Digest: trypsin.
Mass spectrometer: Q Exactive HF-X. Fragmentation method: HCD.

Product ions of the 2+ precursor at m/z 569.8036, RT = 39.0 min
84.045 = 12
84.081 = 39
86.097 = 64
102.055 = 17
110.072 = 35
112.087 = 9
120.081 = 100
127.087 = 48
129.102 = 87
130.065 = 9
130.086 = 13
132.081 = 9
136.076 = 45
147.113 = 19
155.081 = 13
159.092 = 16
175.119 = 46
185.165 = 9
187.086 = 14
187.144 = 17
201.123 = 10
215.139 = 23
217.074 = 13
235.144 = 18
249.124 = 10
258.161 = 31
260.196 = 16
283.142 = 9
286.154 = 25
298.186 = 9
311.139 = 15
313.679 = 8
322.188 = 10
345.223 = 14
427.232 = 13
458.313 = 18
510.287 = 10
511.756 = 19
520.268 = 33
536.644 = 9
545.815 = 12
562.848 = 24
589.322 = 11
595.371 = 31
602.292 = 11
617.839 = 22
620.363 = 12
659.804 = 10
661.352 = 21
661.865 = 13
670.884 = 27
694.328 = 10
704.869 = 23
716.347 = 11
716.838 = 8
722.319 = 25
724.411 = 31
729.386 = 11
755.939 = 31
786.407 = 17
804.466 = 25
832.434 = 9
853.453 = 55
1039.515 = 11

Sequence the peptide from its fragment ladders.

Precursor (2+) at m/z 569.8036: neutral mass 1137.593 Da.

In the y series, reading runs from the C-terminus and begins at water plus a proton (19.018):
y1 175.119: +156.101 = R
y3 345.223: +170.104 = maybe A + V, or G + L/I; order not shown
y4 458.313: +113.090 = L/I
y5 595.371: +137.058 = H
y6 724.411: +129.040 = E
y7 853.453: +129.042 = E
y8 1039.515: +186.062 = W
From the last y ion to the intact peptide (MH+): 99.08 = V

Result: VWEEHL[gap 170.104]R, incomplete where a mass is shown. L is written for L/I.

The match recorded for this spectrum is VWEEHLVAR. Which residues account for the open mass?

VA weighs 170.106, for the gap of 170.104.
Its calculated mass is 1137.593 Da, and the precursor gives 1137.593.

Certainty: confident
Peak labels:
- 175.119: y1
- 345.223: y3
- 458.313: y4
- 595.371: y5
- 298.186: y5^2
- 724.411: y6
- 853.453: y7
- 427.232: y7^2
- 1039.515: y8
- 520.268: y8^2
- 286.154: b2
- 511.756: y8-NH3^2
- 258.161: a2
- 84.045: imm. E-H2O
- 86.097: imm. L/I
- 102.055: imm. E
- 110.072: imm. H
- 112.087: imm. R-NH3
- 159.092: imm. W